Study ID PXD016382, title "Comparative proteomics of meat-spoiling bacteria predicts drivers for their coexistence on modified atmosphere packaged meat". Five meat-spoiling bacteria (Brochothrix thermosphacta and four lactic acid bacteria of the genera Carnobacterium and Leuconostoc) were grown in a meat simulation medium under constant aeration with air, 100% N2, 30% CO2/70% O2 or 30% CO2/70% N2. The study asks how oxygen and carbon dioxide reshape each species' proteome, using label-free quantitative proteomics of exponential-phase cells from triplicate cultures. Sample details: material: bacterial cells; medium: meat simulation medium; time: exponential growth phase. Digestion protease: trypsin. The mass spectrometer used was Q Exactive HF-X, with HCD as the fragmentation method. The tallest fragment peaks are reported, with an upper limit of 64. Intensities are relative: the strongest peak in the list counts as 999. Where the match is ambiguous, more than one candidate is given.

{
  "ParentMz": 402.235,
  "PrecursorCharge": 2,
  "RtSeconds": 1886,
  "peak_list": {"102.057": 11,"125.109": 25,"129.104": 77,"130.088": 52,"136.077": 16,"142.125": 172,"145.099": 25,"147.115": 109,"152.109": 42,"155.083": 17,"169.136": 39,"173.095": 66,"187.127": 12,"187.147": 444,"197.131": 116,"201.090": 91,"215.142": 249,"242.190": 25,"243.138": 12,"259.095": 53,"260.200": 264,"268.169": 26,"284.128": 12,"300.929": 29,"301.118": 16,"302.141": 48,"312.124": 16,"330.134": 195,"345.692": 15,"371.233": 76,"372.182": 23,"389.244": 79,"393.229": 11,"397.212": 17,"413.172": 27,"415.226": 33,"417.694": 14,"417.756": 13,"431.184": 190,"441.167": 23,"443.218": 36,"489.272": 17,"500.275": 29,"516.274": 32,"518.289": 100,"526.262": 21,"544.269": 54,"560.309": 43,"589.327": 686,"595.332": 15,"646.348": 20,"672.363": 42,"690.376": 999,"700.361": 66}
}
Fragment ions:
  147.12 y1 +K
  260.20 y2 +I
  389.24 y3 +E
  518.29 y4 +E
  589.33 y5 +A
  690.38 y6 +T
  345.69 y6^2
  215.14 b2 +IT
  415.23 b4 +AE
  544.27 b5 +E
  129.10 y1-H2O
  130.09 y1-NH3
  242.19 y2-H2O
  371.23 y3-H2O
  500.28 y4-H2O
  672.36 y6-H2O
  197.13 b2-H2O
  268.17 b3-H2O
  397.21 b4-H2O
  526.26 b5-H2O
  187.15 a2
  516.27 a5
  393.23 p-H2O^2
  145.10 TA-CO internal
  155.08 TA-H2O internal
  173.10 TA internal
  201.09 AE internal
  243.14 EI internal
  259.10 EE internal
  284.13 TAE-H2O internal
  302.14 TAE internal
  312.12 AEE-H2O internal
  330.13 AEE internal
  372.18 EEI internal
  431.18 TAEE internal
  443.22 AEEI internal
  102.06 imm(E)
Potential peptides: {"ITAEEIK": "very strong"}
Modified residues: none | Molecular formula: C35H62N8O13 | Share of listed intensity explained: 88% | Neutral mass: 802.455 Da